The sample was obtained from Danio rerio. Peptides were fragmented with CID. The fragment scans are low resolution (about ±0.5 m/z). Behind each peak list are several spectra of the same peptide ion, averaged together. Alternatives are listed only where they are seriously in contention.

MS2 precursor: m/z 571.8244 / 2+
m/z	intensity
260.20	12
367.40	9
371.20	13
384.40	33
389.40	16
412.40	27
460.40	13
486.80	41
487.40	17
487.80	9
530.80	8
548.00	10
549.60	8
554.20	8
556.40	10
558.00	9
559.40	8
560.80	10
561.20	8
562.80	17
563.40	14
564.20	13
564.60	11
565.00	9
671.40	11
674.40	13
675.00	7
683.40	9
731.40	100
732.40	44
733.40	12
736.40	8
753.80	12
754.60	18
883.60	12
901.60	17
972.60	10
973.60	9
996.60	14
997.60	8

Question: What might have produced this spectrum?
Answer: GIAGLGDVAEIK
ID confidence: 99%

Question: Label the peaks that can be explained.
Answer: [(731.40, "y7"), (732.40, "y7 13C"), (486.80, "y10++"), (384.40, "a5"), (412.40, "b5"), (754.60, "b9"), (562.80, "prec-H2O++"), (901.60, "y9"), (389.40, "y3"), (996.60, "b11"), (460.40, "y4"), (674.40, "y6"), (883.60, "b10"), (260.20, "y2"), (972.60, "y10"), (683.40, "b8"), (997.60, "b11 13C"), (736.40, "b9-H2O"), (559.40, "y5")]

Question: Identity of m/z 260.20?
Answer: The ion at m/z 260.20 is y2, corresponding to the last 2 residues (IK), charge 1+.

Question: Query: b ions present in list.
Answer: b5, b8, b9, b10 and b11.

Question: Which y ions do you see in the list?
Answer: y2, y3, y4, y5, y6, y7, y9 and y10.